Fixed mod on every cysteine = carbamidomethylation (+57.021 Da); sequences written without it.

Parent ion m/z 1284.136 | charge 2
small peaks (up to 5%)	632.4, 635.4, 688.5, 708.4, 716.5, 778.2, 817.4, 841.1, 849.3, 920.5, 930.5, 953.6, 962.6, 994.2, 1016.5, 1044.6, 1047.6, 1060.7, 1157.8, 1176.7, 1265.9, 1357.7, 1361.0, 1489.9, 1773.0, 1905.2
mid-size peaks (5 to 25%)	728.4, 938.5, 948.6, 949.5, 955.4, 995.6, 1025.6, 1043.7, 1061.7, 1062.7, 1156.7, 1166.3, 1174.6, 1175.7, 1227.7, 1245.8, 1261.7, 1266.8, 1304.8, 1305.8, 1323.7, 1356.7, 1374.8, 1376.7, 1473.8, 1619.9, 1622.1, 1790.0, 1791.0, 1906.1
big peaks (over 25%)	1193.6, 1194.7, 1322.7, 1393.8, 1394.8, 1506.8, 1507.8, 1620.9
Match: GYLDDVDGLIIAEPTGSGIYYAHK
Confidence: good
Cleavages seen: 9 of 23; Protein: Probable succinyl-diaminopimelate desuccinylase (dapE, Q931I4); Location: 153-176; Taxon: Staphylococcus aureus; Order not fixed by the main ion series: G1-V6, G8-L9, P14-T15, S17-K24
Peak labels: 635.4 [a6], 817.4 [b8-H2O], 930.5 [b9-H2O], 938.5 [y8], 948.6 [b9], 949.5 [b9 iso1], 995.6 [y9], 1043.7 [b10-H2O], 1044.6 [b10-H2O iso1], 1061.7 [b10], 1156.7 [b11-H2O], 1157.8 [b11-H2O iso1], 1174.6 [b11 or y22 2+], 1175.7 [y11-H2O], 1193.6 [y11], 1194.7 [y11 iso1], 1227.7 [b12-H2O], 1245.8 [b12], 1304.8 [y12-H2O], 1305.8 [y12-H2O iso1], 1322.7 [y12], 1323.7 [y12 iso1], 1356.7 [b13-H2O], 1374.8 [b13], 1376.7 [y13-NH3], 1393.8 [y13], 1394.8 [y13 iso1], 1489.9 [y14-NH3], 1506.8 [y14], 1507.8 [y14 iso1], 1619.9 [y15], 1620.9 [y15 iso1], 1773.0 [y17-NH3], 1790.0 [y17], 1791.0 [y17 iso1], 1905.2 [y18]

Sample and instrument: Derived from Staphylococcus aureus subsp. aureus str. Newman. Conditions of this sample: strain: Newman; material: cells; medium: chemically defined medium without methionine; treatment: methionine addition after methionine deprivation; dose: 10 mM methionine; time: 240 min after methionine addition; method: Orbitrap Elite, label-free. Protease for the digest: trypsin. Fragmentation: CID. MS2 resolution: low (0.5 m/z tolerance).